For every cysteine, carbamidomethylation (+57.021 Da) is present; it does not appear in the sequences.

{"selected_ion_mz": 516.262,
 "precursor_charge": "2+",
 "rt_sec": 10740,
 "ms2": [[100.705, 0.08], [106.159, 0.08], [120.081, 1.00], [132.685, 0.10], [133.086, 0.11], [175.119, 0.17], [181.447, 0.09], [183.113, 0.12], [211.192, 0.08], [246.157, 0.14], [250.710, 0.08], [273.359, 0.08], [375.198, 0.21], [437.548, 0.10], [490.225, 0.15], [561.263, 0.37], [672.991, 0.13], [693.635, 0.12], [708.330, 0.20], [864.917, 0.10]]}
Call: (pyro)-QVLFADEAR
Confidence in the match: 99%
Next best: -
Modifications: cyclisation to pyroglutamate on the N-terminus
Elemental formula: C46H70N12O15
Bonds covered: 6 of 8
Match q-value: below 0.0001
Organism: Bordetella bronchiseptica
Observed mass: 1030.509 Da
Annotated peaks:
| m/z | ion |
|---|---|
| 175.119 | y1 |
| 246.157 | y2 |
| 375.198 | y3 |
| 490.225 | y4 |
| 561.263 | y5 |
| 708.330 | y6 |
| 183.113 | a2 |
| 120.081 | imm F |

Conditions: Sample organism: Bordetella bronchiseptica. The sample: material: cells; medium: Stainer-Scholte medium. The sample was digested using trypsin. Which instrument? Q Exactive.